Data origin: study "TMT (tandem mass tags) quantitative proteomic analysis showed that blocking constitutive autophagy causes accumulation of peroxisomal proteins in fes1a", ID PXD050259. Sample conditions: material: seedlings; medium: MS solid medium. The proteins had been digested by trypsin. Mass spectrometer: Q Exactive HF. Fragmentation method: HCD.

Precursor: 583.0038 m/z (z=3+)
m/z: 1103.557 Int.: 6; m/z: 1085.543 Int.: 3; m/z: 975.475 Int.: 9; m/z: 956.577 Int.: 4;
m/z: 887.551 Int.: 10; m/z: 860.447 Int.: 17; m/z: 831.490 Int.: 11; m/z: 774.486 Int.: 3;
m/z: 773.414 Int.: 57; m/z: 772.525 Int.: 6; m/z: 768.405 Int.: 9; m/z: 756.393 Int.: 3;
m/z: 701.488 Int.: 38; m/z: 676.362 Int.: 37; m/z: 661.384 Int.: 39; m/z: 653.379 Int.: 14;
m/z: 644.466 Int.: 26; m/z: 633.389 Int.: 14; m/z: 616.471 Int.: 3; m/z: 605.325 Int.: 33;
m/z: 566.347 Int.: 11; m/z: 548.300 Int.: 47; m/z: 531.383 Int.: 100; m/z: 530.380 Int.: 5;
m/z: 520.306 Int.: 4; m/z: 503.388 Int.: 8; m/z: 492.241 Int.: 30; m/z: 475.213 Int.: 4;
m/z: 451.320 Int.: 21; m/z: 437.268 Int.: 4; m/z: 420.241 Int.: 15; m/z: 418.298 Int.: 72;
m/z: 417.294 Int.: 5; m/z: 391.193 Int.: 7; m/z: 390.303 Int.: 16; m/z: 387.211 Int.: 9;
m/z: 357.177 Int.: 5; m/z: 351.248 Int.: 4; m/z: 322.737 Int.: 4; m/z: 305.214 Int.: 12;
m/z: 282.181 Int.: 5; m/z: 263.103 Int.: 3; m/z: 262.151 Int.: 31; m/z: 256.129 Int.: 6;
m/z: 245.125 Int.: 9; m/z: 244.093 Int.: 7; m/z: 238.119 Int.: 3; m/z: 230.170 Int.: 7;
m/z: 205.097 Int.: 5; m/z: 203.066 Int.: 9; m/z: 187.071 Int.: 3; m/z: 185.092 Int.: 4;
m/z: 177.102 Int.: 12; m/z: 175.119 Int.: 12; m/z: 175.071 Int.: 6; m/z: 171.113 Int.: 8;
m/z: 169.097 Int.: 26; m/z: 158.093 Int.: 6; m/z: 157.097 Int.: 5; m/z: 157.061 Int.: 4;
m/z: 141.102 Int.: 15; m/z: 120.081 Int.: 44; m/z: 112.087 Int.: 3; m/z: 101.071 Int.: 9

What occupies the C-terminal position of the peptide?
Arginine [R].

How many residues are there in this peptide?
Number of residues: 14.

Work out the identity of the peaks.
imm(R-NH3) 112.09
PA-CO internal 141.10
SP-CO internal 157.10
y1-NH3 158.09
PA internal 169.10
LG internal 171.11
DS-CO internal 175.07
y1 175.12
SP internal 185.09
AD internal 187.07
DS internal 203.07
SPA-H2O internal 238.12
GAD internal 244.09
y2-NH3 245.13
SPA internal 256.13
y2 262.15
PAI internal 282.18
intact tag 305.21
LGAD internal 357.18
y7++ 387.21
a1 390.30
y3 391.19
b1 418.30
y4-NH3 475.21
y4 492.24
a2 503.39
b2 531.38
y5 605.33
a3 616.47
b3 644.47
y6 676.36
b4 701.49
y7-NH3 756.39
b5 772.53
y7 773.41
y8 860.45
b6 887.55
b7-H2O 956.58
y9 975.48

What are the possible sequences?
* (+304.21)-LILGADSPAITESR	99%
Likely also present: (+304.21)-DQLLGFDSDK(+304.21), charge 3, m/z 582.66; its peaks: y1 451.32, b2 548.30, y2 566.35, y3 653.38, b3 661.38, y4 768.41, b5 831.49